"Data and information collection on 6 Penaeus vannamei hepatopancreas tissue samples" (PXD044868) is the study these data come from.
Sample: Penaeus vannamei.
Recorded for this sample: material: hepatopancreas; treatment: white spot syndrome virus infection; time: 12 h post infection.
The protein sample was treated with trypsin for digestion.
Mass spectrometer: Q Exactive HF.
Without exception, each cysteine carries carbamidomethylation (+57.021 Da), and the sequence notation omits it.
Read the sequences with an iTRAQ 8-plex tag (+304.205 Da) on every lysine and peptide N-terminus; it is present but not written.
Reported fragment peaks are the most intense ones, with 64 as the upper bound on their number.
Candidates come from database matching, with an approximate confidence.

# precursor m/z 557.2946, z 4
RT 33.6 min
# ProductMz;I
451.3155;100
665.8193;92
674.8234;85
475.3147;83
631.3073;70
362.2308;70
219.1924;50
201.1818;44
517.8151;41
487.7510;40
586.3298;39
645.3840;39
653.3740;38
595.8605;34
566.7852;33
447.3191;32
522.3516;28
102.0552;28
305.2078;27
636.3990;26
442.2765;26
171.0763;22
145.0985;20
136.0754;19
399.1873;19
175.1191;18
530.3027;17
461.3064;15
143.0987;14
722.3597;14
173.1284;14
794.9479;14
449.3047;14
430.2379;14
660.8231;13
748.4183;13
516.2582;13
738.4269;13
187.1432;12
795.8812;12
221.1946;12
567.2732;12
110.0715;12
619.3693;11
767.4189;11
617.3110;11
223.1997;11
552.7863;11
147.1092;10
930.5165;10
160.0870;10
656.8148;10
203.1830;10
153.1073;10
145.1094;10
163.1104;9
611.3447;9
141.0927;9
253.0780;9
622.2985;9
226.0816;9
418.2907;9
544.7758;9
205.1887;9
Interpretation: RPWDDGTESLENAK [0.99]
Monoisotopic mass: 2225.1538 Da; Precursor error: -2.0 ppm; Matched intensity: 39%; Species: Penaeus vannamei; Measured neutral mass: 2225.149 Da; Order taken from the database: P2-D4, L10-E11
Fragment ions: Imm-E at 102.0552 | b4^2 at 430.2379 | y1 at 451.3155 | b1 at 461.3064 | b5^2 at 487.7510 | b6^2 at 516.2582 | y2 at 522.3516 | prec-H2O^4 at 552.7863 | b7^2 at 566.7852 | y3-NH3 at 619.3693 | b8-H2O^2 at 622.2985 | b8^2 at 631.3073 | y3 at 636.3990 | b9-H2O^2 at 665.8193 | b9^2 at 674.8234 | b10-H2O^2 at 722.3597 | y4-NH3 at 748.4183 | b11^2 at 795.8812